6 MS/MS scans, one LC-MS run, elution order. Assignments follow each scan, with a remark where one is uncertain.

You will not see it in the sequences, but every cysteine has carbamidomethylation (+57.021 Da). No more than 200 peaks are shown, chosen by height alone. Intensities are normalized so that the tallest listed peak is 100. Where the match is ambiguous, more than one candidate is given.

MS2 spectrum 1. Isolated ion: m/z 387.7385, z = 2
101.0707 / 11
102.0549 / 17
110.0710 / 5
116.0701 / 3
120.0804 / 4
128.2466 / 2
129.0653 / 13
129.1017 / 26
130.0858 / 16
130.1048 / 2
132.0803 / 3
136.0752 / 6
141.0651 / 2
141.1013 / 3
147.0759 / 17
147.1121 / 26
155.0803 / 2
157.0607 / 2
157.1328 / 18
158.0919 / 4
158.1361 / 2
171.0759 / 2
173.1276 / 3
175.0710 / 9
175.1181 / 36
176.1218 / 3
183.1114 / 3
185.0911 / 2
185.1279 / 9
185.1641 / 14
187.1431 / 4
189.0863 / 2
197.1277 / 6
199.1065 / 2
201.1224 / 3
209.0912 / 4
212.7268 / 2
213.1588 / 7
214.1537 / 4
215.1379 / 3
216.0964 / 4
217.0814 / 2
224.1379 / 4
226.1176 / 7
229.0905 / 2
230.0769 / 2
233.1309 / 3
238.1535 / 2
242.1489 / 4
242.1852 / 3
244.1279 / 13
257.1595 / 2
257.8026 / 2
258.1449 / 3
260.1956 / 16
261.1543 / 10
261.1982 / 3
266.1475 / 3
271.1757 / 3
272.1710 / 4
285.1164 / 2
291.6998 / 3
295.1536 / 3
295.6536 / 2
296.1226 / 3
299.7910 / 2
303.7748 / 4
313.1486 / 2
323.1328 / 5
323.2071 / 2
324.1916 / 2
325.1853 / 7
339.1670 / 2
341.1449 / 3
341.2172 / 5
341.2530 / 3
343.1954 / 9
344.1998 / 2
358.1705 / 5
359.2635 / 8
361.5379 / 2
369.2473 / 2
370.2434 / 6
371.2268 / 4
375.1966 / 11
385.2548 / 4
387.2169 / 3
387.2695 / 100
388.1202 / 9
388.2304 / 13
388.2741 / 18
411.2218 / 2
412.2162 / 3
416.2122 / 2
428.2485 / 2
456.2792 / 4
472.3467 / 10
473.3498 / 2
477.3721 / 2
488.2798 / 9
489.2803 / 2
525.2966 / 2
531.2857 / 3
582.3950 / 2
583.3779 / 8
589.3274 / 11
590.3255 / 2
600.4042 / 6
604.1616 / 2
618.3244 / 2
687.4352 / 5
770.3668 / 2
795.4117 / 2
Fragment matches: y1-H2O (129.1017) | y1 (147.1121) | a2 (147.0759) | y2 (260.1956) | y1-NH3 (130.0858) | immonium Q (101.0707) | y4 (472.3467) | b2 (175.0710) | y3 (359.2635) | y5-NH3 (583.3779) | y5 (600.4042) | internal QLV (341.2172) | y6 (687.4352) | y3-H2O (341.2530) | y2-H2O (242.1852) | y2 13C (261.1982) | b3-H2O (285.1164) | y4 13C (473.3498) | y1-H2O 13C (130.1048) | b4 (416.2122) | internal SQLV (428.2485) | b2-H2O (157.0607)
Peptide: SSQLVIK (very likely)
Mods: none
Formula: C34H63N9O11
Theoretical neutral mass: 773.4647 Da
Bonds covered: 6 of 6

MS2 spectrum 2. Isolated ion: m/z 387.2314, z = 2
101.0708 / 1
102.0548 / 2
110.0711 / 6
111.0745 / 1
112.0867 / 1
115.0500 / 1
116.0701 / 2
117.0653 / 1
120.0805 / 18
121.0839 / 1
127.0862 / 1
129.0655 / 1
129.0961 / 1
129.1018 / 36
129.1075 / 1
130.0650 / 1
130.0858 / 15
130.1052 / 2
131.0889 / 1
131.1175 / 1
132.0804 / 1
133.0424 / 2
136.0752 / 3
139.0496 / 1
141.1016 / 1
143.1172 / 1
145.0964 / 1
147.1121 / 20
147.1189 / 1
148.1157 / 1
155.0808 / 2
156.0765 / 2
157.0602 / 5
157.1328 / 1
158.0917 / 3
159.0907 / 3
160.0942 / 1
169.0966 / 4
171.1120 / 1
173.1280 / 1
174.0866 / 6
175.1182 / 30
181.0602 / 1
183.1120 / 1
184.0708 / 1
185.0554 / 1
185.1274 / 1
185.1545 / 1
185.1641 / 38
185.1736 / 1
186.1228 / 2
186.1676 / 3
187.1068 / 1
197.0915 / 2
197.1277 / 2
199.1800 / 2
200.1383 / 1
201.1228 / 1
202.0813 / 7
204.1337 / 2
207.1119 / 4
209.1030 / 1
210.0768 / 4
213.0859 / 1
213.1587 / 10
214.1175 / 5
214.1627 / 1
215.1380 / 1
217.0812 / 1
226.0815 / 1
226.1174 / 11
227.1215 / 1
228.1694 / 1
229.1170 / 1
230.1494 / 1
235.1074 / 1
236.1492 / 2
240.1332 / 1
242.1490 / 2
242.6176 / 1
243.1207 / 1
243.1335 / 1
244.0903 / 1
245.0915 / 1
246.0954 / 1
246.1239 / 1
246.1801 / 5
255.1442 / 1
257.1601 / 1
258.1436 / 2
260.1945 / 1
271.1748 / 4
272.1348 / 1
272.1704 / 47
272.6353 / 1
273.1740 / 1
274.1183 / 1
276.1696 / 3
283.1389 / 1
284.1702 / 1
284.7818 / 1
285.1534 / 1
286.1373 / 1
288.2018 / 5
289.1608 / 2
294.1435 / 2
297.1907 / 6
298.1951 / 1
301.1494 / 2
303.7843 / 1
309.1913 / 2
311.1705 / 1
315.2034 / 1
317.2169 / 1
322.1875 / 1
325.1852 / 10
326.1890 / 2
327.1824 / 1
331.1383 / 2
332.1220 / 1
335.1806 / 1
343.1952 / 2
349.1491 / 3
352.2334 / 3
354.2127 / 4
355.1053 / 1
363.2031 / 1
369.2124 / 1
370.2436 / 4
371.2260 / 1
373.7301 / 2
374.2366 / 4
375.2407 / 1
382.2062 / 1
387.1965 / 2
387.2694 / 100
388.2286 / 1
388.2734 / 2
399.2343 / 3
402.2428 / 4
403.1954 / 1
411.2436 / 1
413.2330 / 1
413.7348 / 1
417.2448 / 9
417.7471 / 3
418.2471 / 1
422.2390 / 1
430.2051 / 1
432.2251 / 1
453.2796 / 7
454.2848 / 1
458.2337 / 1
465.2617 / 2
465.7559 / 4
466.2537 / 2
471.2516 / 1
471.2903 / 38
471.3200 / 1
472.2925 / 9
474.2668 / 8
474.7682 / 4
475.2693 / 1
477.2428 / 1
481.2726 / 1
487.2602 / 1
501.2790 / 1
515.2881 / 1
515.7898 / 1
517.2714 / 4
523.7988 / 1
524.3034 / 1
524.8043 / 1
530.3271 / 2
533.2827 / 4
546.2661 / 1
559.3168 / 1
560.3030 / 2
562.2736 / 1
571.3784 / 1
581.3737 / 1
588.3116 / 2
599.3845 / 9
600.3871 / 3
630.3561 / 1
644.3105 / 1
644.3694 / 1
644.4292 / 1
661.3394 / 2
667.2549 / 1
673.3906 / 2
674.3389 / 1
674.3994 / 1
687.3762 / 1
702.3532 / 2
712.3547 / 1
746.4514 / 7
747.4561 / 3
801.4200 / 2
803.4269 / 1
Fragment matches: no ion series assigned
Peptide: none found

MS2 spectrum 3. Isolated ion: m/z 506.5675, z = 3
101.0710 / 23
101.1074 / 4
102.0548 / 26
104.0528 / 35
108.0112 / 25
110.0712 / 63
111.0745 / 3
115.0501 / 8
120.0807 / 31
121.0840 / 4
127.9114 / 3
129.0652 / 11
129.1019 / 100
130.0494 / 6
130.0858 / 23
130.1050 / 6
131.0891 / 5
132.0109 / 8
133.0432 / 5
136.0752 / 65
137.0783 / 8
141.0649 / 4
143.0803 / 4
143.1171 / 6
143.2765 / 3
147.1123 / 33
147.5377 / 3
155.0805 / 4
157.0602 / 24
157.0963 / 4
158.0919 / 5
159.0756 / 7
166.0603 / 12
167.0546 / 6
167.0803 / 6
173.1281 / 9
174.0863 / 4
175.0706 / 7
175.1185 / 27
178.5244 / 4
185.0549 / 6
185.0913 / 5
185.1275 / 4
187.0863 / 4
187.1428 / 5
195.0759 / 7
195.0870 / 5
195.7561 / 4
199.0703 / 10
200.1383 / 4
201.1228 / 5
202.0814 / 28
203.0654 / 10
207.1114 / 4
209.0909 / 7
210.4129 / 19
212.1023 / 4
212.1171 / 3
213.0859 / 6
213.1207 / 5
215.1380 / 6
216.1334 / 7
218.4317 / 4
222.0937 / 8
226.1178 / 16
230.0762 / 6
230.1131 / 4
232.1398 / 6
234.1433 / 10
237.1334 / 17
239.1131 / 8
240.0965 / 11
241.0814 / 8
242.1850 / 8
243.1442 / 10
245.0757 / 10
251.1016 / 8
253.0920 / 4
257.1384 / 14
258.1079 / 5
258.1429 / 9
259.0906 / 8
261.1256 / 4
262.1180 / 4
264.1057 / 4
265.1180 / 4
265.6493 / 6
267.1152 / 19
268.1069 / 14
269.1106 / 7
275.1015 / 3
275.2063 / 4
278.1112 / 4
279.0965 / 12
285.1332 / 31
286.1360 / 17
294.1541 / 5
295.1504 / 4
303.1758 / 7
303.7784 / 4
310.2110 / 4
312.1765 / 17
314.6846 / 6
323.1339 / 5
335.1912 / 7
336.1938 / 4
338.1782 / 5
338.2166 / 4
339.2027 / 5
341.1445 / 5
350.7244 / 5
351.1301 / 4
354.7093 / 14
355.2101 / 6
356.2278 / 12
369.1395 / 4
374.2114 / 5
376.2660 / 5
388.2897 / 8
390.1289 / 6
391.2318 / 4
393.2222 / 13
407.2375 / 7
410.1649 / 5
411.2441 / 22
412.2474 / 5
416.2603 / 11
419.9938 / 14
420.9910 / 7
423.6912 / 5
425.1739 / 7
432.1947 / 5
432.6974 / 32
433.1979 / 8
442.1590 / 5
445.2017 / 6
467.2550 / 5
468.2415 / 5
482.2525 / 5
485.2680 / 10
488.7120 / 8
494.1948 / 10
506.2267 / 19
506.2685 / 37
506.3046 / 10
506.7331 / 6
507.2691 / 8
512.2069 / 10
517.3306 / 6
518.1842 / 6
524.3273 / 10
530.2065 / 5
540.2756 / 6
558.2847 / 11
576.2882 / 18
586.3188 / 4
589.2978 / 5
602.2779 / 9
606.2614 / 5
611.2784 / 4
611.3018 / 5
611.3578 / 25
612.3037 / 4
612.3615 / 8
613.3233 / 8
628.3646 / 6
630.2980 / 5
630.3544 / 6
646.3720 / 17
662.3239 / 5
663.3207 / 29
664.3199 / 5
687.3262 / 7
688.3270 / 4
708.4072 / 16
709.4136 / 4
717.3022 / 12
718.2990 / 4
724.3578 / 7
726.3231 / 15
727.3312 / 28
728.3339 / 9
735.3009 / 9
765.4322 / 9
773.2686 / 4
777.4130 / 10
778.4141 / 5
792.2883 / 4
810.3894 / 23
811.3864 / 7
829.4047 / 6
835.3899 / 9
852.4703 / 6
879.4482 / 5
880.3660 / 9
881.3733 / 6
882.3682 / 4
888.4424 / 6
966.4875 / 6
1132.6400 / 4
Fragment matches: no ion series assigned
Peptide: unknown
Part of the spectrum fits: KNLEQQMEELKK [z=3] - y1 (147.1123) | b2 (243.1442) | y2 (275.2063) | b3 (356.2278) | y3 (388.2897) | b4 (485.2680) | y4 (517.3306) | y6 (777.4130)

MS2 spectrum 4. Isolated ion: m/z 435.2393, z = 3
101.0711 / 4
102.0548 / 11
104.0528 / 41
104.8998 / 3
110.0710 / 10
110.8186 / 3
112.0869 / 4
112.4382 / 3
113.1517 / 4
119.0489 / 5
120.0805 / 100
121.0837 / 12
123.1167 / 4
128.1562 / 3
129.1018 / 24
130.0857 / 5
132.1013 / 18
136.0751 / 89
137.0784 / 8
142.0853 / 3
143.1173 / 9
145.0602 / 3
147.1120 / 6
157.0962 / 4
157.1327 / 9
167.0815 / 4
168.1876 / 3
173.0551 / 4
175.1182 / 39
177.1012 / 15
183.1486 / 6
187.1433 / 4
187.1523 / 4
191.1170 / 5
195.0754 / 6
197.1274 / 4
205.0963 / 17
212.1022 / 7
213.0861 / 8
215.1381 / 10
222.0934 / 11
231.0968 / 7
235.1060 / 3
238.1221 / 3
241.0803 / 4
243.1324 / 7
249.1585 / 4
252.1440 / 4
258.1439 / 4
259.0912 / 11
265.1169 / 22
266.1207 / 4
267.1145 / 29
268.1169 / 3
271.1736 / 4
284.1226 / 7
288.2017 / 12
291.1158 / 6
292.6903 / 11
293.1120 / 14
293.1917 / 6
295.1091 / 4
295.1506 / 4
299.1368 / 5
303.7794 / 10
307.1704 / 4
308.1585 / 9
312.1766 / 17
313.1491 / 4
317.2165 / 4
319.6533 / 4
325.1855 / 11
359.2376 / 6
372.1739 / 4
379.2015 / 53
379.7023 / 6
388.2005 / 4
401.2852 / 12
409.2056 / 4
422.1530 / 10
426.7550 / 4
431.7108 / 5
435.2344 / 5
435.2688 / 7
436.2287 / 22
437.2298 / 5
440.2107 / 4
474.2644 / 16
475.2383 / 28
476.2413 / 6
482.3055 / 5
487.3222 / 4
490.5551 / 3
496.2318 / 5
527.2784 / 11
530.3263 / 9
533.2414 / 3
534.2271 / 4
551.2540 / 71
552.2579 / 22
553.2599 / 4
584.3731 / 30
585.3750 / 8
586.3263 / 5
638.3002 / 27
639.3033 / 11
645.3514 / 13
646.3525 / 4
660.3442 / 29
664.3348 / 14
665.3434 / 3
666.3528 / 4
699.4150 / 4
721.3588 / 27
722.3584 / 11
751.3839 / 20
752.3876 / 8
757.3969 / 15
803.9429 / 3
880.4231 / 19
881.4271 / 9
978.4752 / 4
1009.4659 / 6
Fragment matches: no ion series assigned
Peptide: unassigned

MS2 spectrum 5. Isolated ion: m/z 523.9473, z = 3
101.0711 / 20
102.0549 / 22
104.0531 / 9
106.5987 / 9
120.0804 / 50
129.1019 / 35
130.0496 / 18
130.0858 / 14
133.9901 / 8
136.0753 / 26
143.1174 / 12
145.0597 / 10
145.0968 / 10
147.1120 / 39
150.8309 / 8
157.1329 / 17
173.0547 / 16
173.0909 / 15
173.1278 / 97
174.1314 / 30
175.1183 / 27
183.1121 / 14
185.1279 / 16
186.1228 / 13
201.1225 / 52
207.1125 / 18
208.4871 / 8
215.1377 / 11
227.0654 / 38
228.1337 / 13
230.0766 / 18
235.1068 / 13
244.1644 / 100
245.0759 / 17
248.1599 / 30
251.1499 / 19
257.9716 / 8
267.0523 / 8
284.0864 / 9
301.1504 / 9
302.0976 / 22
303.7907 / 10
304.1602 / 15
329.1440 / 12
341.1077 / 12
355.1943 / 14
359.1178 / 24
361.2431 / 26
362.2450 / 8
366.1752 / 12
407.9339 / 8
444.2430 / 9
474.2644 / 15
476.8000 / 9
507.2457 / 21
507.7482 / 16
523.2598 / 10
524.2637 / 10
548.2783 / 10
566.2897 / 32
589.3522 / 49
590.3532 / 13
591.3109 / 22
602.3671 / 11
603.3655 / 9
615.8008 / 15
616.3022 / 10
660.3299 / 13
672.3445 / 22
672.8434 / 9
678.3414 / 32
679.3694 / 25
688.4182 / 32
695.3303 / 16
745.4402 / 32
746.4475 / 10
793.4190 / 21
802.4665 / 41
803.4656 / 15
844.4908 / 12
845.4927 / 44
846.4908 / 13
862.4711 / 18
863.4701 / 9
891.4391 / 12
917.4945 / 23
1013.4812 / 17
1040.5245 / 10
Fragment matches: y2 (244.1644) | immonium F (120.0804) | y1 (147.1120) | y1-H2O (129.1019) | y6 (678.3414) | b5 (566.2897) | b6 (679.3694) | y5 (591.3109) | immonium E (102.0549) | b7 (793.4190) | b2 (251.1499) | y3-H2O (355.1943) | y1-NH3 (130.0858) | y6-H2O (660.3299) | b3 (366.1752) | b5-H2O (548.2783) | y4 (444.2430) | internal NVS (301.1504)
Peptide: LHDSLLNVSFAEPK (near certain)
Mods: none
Formula: C71H112N18O22
Theoretical neutral mass: 1568.8199 Da
Bonds covered: 10 of 13

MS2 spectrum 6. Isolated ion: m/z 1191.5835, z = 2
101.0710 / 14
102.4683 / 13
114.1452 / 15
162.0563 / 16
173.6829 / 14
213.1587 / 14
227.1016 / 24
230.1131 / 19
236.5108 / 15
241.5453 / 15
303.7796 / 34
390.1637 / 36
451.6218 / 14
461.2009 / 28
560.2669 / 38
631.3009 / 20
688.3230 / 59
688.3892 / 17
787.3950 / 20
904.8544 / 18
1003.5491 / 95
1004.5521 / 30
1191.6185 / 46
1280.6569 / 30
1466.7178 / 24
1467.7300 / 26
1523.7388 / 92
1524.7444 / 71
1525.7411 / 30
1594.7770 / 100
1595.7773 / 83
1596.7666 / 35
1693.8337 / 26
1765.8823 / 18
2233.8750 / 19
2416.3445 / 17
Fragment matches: no ion series assigned
Peptide: no confident match

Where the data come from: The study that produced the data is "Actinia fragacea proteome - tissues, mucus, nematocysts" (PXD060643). Sample species: Actinia fragacea. Cleaved with trypsin. Fragmentation: HCD; instrument: Q Exactive HF.